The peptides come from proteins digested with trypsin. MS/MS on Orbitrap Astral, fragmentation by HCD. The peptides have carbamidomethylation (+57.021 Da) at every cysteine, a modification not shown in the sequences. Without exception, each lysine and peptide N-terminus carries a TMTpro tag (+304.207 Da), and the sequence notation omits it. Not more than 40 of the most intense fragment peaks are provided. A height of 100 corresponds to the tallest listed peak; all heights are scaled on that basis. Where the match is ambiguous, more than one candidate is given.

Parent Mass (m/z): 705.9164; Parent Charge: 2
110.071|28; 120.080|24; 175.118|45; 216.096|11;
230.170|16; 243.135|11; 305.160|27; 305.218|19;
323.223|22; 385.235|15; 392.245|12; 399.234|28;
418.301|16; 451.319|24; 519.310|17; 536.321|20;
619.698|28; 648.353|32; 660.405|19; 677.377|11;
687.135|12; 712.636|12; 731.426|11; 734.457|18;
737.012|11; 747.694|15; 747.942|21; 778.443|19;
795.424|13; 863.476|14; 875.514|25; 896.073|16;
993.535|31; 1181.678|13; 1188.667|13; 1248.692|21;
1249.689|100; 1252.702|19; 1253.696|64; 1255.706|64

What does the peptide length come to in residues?
9 amino acid residues.

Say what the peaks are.
y1 +R = 175.118, y4 +ITF = 536.321, y6 +LE = 778.443, y8 +SQ = 993.535, b1 +L = 418.301, b5 = 875.514, y2-NH3 = 305.160, imm. F = 120.080

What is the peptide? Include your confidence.
LSQLEITFR
Probability: 0.98